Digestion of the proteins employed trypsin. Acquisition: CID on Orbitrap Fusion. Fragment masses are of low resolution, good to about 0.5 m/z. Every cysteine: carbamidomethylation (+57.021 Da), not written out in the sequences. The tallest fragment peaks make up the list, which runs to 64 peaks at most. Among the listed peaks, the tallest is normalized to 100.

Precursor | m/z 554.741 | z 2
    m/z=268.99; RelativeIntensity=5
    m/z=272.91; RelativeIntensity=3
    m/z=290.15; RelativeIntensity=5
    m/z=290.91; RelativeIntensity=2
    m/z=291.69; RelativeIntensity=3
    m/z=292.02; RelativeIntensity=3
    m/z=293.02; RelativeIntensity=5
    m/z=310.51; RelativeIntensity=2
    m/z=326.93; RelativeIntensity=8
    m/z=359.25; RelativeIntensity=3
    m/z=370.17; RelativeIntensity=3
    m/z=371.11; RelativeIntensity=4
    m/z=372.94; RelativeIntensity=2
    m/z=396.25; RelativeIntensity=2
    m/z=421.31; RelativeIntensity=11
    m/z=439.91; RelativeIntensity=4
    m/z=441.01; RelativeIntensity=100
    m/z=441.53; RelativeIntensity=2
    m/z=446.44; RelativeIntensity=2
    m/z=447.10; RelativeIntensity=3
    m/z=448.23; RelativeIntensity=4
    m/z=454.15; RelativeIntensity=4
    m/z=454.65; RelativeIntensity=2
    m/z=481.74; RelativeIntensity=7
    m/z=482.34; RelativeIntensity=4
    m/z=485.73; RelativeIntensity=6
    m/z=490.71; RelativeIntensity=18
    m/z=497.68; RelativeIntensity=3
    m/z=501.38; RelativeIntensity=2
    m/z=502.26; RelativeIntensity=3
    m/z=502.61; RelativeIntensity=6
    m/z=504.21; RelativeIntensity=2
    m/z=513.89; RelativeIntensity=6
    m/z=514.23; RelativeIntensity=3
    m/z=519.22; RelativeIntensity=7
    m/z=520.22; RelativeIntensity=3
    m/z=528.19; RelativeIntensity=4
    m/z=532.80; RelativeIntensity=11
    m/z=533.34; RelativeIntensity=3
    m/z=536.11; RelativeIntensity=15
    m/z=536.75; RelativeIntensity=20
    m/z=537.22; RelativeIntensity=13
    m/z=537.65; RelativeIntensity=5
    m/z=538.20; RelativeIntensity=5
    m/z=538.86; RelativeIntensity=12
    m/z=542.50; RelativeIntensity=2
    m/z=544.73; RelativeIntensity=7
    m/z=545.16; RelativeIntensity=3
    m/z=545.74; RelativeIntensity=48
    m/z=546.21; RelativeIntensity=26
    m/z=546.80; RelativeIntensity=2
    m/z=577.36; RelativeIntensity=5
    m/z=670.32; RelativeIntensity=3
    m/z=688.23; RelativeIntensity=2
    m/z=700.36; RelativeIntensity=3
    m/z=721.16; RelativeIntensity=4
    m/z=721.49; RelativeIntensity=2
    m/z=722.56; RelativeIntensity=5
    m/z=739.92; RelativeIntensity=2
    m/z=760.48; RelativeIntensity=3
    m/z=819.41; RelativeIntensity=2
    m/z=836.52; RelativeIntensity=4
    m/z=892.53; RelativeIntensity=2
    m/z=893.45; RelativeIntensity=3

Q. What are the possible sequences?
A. GASGDSGGVMDR
P(correct): 0.99

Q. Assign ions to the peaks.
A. [(290.15, "y(2)"), (421.31, "y(3)"), (577.36, "y(5)"), (721.49, "y(7)"), (836.52, "y(8)"), (893.45, "y(9)"), (490.71, "y(10)^2"), (688.23, "b(9)"), (502.26, "y(4)-H2O"), (370.17, "b(5)-H2O"), (514.23, "b(7)-H2O"), (670.32, "b(9)-H2O"), (545.74, "precursor-H2O^2")]

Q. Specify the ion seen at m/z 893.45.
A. At m/z 893.45 the ion is y(9), which denotes the last 9 residues (GDSGGVMDR), charge 1+.

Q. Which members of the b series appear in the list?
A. b9.

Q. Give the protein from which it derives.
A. Peroxisomal ATPase PEX6 (PEX6, Q8RY16), residues 767 to 778 (shared; other genes: 1).